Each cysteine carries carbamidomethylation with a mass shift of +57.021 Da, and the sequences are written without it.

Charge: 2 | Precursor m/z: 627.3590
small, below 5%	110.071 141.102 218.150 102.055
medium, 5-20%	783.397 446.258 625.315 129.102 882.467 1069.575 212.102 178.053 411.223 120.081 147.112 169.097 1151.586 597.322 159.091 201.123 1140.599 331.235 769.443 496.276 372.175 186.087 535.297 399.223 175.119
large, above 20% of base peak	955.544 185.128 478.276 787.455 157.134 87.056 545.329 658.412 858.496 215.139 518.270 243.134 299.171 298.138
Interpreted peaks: {"immonium N": 87.056, "immonium E": 102.055, "y1-H2O": 129.102, "internal PA-CO": 141.102, "y1": 147.112, "a2": 157.134, "internal PA": 169.097, "b2": 185.128, "internal AN": 186.087, "y2-NH3": 201.123, "internal NP": 212.102, "y2": 218.150, "internal PAE": 298.138, "b3": 299.171, "y3": 331.235, "internal VDLA": 399.223, "internal PAEI": 411.223, "y4": 446.258, "y9^2": 478.276, "y10^2": 535.297, "y5": 545.329, "internal PAEIVD": 625.315, "y6": 658.412, "y7-H2O": 769.443, "y7": 787.455, "y8": 858.496, "y9": 955.544}
Shortlist:
  LANPAEIVDLAK [99%]
Modifications: none; Formula: C56H96N14O18; Precursor mass error: +0.6 ppm; Protein: Coenzyme A biosynthesis bifunctional protein CoaBC (coaBC, A0A9R0U847); Order taken from the database: L1-A2
Likely co-fragmented peptide: LEEVWTTFTK, 2+, precursor 627.32. Ions: b2 243.134, b3 372.175, y4 496.276, y5 597.322, y6 783.397, y7 882.467

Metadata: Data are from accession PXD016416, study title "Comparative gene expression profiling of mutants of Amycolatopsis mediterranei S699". The sample analysed here came from Amycolatopsis mediterranei S699. The sample: material: cells. Proteolysis: trypsin. Which instrument? Q Exactive.